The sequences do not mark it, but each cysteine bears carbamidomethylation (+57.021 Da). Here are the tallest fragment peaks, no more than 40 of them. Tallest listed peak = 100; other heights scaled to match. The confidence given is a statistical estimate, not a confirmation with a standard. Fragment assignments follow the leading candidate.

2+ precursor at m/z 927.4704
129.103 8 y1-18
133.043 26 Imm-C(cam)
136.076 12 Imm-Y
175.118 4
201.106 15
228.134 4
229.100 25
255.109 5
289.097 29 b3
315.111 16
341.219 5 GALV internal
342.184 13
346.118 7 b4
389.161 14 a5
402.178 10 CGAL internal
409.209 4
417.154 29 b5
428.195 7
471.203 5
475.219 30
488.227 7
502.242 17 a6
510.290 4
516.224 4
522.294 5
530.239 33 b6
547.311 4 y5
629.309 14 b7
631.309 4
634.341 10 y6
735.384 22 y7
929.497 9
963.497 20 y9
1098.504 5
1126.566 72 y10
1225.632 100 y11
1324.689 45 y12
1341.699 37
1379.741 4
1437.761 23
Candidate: GACGALVVYDITSAESLK - 99%
Formula: C80H132N20O28S
Theoretical neutral mass: 1852.9241 Da
Explained intensity: 68%
Bonds covered: 10 of 17
Source protein: Ras-related protein rab-5 (Tb10.389.0550, Q388V0)
Location: 102-119
Protein's organism: Trypanosoma brucei

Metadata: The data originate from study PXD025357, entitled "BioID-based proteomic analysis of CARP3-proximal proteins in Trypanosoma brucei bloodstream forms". The sample material stems from Trypanosoma brucei. The protease used was trypsin. Analysis was carried out on Q Exactive. These are deconvoluted peaks, so an ion of higher charge, the precursor included, can appear at its 1+ m/z.